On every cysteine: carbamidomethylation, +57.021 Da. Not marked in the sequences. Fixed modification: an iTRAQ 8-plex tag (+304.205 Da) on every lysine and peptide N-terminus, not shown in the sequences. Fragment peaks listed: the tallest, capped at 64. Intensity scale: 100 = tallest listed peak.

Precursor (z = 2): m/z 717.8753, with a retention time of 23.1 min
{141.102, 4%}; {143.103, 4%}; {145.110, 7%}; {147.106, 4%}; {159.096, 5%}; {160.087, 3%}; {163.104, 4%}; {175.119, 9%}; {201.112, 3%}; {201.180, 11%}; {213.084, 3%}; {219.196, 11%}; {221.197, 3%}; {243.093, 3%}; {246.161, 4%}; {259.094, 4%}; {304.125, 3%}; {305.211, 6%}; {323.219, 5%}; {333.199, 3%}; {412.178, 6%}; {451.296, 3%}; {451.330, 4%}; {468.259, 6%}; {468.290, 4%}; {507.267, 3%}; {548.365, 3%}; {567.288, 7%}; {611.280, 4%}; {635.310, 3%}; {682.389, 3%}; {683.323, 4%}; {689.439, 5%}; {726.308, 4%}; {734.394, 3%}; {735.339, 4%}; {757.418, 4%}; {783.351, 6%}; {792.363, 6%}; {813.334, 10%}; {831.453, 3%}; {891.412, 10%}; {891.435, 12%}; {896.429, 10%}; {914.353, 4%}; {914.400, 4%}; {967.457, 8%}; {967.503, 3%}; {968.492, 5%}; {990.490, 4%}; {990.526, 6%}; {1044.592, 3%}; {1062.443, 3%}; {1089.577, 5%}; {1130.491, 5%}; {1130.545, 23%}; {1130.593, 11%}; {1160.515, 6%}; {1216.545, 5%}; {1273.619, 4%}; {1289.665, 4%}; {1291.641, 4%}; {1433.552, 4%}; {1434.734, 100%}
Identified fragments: {"y_1 +R": 175.119, "y_2 +A": 246.161, "y_5 +SFS": 567.288, "y_7 +SE": 783.351, "y_8 +L": 896.429, "y_9 +A": 967.503, "cleaved tag": 305.211}
Plausible peptides:
1. YALSESFSAR (90%)
Mods: only the fixed ones
Molecular formula: C57[13C]7H99N16[15N]O20
Monoisotopic mass: 1433.7457 Da
Precursor error: -6.8 ppm
Matched intensity: 10%
Bond coverage: 6 of 9
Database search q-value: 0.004
Protein's organism: Arachis hypogaea
Precursor neutral mass: 1433.736 Da
Order taken from the database: S4-E5, S6-S8

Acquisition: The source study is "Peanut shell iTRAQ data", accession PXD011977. The sample under study is from Arachis hypogaea. Experimental condition: run type: fraction series; material: shell; extract: high-pH reversed-phase peptide fraction; itraq channels: mixed treatment conditions. The digesting enzyme was trypsin. Spectra were acquired on TripleTOF 5600.